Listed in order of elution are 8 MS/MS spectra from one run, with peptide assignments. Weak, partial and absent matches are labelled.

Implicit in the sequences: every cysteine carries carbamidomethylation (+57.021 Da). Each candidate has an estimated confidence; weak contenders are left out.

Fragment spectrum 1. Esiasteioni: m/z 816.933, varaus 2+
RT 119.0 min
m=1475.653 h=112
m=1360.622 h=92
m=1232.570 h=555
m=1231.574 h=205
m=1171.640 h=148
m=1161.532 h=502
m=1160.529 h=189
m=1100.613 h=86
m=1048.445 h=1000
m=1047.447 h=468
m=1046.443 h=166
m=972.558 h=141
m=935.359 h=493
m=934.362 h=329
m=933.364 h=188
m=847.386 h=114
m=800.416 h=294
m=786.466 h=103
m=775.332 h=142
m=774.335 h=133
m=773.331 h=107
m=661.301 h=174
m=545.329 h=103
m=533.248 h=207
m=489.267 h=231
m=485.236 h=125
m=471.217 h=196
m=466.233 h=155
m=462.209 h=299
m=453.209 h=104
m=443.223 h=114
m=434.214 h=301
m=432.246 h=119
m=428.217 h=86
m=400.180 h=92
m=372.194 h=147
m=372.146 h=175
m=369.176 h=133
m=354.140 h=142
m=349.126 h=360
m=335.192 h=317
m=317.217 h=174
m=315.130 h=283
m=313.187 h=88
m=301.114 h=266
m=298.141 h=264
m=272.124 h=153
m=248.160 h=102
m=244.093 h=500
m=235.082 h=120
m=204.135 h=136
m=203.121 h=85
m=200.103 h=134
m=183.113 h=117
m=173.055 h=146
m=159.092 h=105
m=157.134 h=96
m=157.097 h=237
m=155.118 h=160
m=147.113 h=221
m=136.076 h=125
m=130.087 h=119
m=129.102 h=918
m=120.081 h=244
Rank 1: HN(-nh3)NIAQWLQIDLGK (toss-up, 50%) / HNN(-nh3)IAQWLQIDLGK (long shot, 20%) / another sequence or form (long shot, 30%)
Localization is not certain.
Annotated peaks under the best match: 129.102 is y1-H2O, 130.087 is y1-NH3, 147.113 is y1, 159.092 is Imm-W, 204.135 is y2, 235.082 is b2, 317.217 is y3, 349.126 is b3, 432.246 is y4, 434.214 is a4, 462.209 is b4, 533.248 is b5, 545.329 is y5, 661.301 is b6, 786.466 is y7, 847.386 is b7, 972.558 is y8, 1100.613 is y9, 1171.640 is y10

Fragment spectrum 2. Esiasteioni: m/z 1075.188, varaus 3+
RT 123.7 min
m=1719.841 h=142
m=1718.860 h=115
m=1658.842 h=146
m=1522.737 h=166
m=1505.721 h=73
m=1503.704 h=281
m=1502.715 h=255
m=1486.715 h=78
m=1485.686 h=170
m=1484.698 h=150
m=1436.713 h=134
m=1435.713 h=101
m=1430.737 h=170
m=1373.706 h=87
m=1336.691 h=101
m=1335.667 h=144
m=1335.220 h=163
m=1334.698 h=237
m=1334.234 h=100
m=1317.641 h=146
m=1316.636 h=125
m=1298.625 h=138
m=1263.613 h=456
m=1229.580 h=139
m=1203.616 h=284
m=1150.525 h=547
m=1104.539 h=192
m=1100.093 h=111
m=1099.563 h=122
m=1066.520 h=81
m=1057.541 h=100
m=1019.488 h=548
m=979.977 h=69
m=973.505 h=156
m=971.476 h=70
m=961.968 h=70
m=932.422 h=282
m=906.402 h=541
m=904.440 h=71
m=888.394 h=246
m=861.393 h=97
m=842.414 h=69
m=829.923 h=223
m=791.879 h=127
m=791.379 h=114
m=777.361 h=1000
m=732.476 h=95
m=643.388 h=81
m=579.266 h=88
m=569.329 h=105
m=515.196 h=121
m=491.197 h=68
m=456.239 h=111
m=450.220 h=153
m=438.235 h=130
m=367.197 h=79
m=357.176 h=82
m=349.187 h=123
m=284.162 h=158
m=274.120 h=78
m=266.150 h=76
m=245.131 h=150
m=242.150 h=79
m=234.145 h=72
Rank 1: LQDYGFHAPTVSWPVSTALMIEPTESESK selected as M+3 (near certain, 99%)
Bonds covered: 17 of 28
Annotated peaks: 234.145 is y2, 242.150 is b2, 245.131 is internal LM, 266.150 is internal PVS-H2O, 274.120 is internal SW, 284.162 is internal PVS, 357.176 is b3, 450.220 is y4, 569.329 is internal PVSTAL, 579.266 is y5, 777.361 is y7, 791.379 is b14-H2O++, 791.879 is b14-NH3++, 861.393 is b7, 888.394 is y8-H2O, 906.402 is y8, 932.422 is b8, 1019.488 is y9, 1150.525 is y10, 1229.580 is b11, 1263.613 is y11, 1298.625 is b12-H2O, 1316.636 is b12, 1317.641 is y12-NH3, 1435.713 is y13, 1436.713 is y13 M+1, 1484.698 is b13-H2O, 1485.686 is b13-NH3, 1502.715 is b13, 1505.721 is y14-NH3, 1522.737 is y14, 1718.860 is y16

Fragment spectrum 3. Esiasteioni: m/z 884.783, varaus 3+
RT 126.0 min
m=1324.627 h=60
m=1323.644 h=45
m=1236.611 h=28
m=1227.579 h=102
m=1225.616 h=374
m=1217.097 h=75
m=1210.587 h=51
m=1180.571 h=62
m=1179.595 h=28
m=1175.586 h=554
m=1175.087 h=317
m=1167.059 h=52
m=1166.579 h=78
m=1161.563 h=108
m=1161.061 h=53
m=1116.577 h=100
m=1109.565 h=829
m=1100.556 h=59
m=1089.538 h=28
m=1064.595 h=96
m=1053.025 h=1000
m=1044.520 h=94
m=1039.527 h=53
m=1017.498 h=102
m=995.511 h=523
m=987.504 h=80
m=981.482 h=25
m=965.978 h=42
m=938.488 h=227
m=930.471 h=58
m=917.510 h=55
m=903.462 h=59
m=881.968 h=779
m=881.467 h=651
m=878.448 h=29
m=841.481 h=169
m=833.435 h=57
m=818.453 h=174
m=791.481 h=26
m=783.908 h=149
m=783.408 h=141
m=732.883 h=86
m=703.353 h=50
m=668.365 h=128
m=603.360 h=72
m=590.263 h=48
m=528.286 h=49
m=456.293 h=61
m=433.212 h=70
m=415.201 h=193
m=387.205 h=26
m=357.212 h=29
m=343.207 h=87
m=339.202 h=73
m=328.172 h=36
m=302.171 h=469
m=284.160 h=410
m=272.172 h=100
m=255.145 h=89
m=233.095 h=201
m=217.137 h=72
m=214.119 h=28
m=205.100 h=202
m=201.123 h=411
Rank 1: SLTMLDNNPVTERDFVSQFLAPR selected as M+2 (near certain, 99%)
Bonds covered: 16 of 22
Annotated peaks: 201.123 is b2, 205.100 is internal TM-CO, 233.095 is internal TM, 255.145 is y2-NH3, 272.172 is y2, 284.160 is b3-H2O, 302.171 is b3, 343.207 is y3, 415.201 is b4-H2O, 433.212 is b4, 456.293 is y4, 528.286 is b5-H2O, 603.360 is y5, 668.365 is y11++, 732.883 is y12++, 783.408 is y13++, 783.908 is y13++ M+1, 818.453 is y7, 881.467 is y15++, 881.968 is y15++ M+1, 938.488 is y16++, 995.511 is y17++, 1044.520 is y18-NH3++, 1053.025 is y18++, 1064.595 is y9, 1100.556 is y19-H2O++, 1109.565 is y19++, 1166.579 is y20-NH3++, 1175.087 is y20++, 1175.586 is y20++ M+1, 1217.097 is y21-NH3++, 1225.616 is y21++

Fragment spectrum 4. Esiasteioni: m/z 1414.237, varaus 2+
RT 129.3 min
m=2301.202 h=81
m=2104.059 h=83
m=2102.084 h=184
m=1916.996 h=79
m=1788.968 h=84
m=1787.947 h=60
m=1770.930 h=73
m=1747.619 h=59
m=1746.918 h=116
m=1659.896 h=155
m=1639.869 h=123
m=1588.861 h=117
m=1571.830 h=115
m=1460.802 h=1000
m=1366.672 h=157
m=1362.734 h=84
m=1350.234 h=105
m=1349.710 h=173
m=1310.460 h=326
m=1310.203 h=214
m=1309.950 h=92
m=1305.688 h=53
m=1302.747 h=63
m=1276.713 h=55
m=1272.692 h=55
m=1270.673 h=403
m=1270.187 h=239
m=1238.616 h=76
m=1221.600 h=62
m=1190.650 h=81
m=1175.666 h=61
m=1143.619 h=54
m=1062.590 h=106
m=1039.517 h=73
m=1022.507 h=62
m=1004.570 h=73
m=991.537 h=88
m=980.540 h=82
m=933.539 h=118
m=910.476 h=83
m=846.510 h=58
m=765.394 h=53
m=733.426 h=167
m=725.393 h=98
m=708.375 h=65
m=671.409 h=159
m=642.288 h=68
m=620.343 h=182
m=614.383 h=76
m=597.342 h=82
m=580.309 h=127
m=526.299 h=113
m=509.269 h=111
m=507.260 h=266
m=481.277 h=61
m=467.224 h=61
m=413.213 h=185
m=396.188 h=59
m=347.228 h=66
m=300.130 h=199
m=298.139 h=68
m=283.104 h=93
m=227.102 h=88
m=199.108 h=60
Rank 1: NGQLLAQGQEQAQPSTLESLLLCTVK selected as M+1 (near certain, 99%)
Bonds covered: 18 of 25
Annotated peaks: 283.104 is b3-NH3, 300.130 is b3, 347.228 is y3, 396.188 is b4-NH3, 413.213 is b4, 507.260 is y4, 509.269 is b5-NH3, 526.299 is b5, 580.309 is b6-NH3, 620.343 is y5, 725.393 is b7, 733.426 is y6, 765.394 is b8-NH3, 846.510 is y7, 910.476 is b9, 933.539 is y8, 1039.517 is b10, 1062.590 is y9, 1175.666 is y10, 1238.616 is b12, 1276.713 is y11, 1366.672 is b13, 1460.802 is y13, 1571.830 is y14-NH3, 1588.861 is y14, 1659.896 is y15, 1770.930 is y16-NH3, 1787.947 is y16, 1916.996 is y17, 2102.084 is y19

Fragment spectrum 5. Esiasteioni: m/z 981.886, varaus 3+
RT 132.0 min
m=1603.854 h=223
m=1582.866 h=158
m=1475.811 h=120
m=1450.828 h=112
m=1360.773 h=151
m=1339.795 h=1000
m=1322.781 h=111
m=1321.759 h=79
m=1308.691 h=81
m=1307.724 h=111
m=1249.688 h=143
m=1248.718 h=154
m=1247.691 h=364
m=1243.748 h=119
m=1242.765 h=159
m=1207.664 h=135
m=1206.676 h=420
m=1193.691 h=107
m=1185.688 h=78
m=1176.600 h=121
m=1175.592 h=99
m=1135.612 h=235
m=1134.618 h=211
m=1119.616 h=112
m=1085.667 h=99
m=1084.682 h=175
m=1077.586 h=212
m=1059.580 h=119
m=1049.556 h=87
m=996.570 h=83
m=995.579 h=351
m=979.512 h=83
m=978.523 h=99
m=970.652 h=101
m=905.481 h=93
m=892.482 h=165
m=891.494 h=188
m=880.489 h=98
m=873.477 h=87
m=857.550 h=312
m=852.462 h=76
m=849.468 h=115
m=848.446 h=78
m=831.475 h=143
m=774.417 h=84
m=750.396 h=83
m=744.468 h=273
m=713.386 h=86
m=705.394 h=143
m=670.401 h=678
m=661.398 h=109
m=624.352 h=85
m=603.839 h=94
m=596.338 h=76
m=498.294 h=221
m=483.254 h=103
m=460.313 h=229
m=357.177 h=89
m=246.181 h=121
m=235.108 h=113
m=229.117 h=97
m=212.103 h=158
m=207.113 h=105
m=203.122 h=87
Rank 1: SKGFLTASVSVGLLDQPGTNLINAVTLVK selected as M+1 (near certain, 98%)
Bonds covered: 14 of 28
Annotated peaks: 229.117 is internal LD, 246.181 is y2, 357.177 is internal LDQ, 460.313 is y4, 483.254 is internal PGTNL, 596.338 is internal PGTNLI, 624.352 is b13++, 661.398 is y13-H2O++, 670.401 is y13++, 705.394 is b7, 744.468 is y7, 774.417 is b8-H2O, 857.550 is y8, 873.477 is b9-H2O, 891.494 is b9, 978.523 is b10, 1059.580 is b11-H2O, 1077.586 is b11, 1084.682 is y10, 1134.618 is b12, 1135.612 is b12 M+1, 1247.691 is b13, 1322.781 is y13-NH3, 1339.795 is y13, 1360.773 is b14, 1450.828 is y14-NH3, 1475.811 is b15, 1582.866 is y15, 1603.854 is b16

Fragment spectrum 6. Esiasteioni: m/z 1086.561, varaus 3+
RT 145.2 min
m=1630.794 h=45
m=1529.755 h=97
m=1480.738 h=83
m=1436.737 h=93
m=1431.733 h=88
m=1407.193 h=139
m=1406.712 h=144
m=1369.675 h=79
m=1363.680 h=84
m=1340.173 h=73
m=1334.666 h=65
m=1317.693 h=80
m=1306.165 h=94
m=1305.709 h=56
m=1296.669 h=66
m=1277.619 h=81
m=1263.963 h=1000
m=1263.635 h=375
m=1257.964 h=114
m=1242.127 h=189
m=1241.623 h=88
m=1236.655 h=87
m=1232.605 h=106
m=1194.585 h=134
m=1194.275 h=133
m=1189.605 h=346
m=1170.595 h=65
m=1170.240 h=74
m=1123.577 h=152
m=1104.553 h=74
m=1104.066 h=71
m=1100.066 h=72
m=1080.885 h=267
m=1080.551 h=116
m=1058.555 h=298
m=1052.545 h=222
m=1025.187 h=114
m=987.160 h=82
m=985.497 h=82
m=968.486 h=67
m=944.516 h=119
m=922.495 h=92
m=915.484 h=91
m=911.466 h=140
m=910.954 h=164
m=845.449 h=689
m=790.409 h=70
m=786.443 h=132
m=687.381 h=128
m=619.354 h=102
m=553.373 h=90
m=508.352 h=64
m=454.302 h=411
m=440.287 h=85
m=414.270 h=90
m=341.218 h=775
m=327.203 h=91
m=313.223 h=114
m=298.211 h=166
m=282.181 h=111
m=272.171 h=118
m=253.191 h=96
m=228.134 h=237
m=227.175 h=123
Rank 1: LAIFSDKFQTGLDLEFN(deam)KMNVPESFLPR (likely, 65%) / LAIFSDKFQTGLDLEFNKMNVPESFLPR selected as M+1 (long shot, 10%) / another sequence or form (long shot, 25%)
The extra dalton could be deamidation or an isotope peak.
Annotated peaks under the best match: 272.171 is y2, 298.211 is b3, 619.354 is y5, 790.409 is y13++, 845.449 is y7, 911.466 is y15++, 922.495 is b8, 944.516 is y8, 1025.187 is y26+++, 1058.555 is y9, 1080.551 is precursor-H2O+++, 1080.885 is precursor-NH3+++, 1104.553 is y19++, 1189.605 is y10, 1242.127 is y21++, 1306.165 is y22++, 1317.693 is y11, 1363.680 is b24++, 1407.193 is y24++, 1436.737 is b13, 1480.738 is y25++

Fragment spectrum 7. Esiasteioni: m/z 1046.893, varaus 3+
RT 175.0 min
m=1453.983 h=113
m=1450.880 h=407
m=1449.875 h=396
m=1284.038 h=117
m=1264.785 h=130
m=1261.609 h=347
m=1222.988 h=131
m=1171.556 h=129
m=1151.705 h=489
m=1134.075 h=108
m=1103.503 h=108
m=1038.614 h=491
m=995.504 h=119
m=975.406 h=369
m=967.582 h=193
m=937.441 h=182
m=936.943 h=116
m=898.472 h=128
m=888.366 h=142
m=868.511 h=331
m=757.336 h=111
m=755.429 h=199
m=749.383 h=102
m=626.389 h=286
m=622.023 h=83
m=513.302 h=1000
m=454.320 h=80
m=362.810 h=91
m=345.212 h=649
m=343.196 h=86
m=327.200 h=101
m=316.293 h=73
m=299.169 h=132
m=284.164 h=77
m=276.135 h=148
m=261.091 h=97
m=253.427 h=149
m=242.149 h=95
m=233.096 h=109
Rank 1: MEIDEQAASPVFQQINAILAVLELPAPTK selected as M+2 (very likely, 90%)
Bonds covered: 12 of 28
Annotated peaks: 233.096 is a2, 242.149 is internal QI, 261.091 is b2, 276.135 is internal FQ, 299.169 is internal INA, 327.200 is y3-H2O, 345.212 is y3, 513.302 is y5, 626.389 is y6, 755.429 is y7, 868.511 is y8, 967.582 is y9, 975.406 is b9, 1038.614 is y10, 1151.705 is y11, 1264.785 is y12, 1449.875 is y14, 1450.880 is y14 M+1

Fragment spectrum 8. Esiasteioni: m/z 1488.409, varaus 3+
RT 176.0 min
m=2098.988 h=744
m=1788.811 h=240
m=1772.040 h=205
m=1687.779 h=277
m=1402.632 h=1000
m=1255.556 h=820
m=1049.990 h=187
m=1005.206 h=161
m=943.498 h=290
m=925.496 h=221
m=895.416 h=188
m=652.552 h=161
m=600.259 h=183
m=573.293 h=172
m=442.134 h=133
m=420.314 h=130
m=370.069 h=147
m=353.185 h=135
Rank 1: GTTAELSALVVQYVNFADQELLPAAATWVFPTYGMMQYHK selected as M+2 (toss-up, 55%) / another sequence or form (toss-up, 45%)
Annotated peaks: 573.293 is b6, 925.496 is b10-H2O, 943.498 is b10, 1049.990 is y18++, 1255.556 is y10, 1402.632 is y11, 1687.779 is y13, 1788.811 is y14, 2098.988 is y18

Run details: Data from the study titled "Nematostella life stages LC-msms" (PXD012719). Biological source: Nematostella vectensis. The digestion used trypsin. Mass spectrometer: Q Exactive. Fragmentation method: HCD.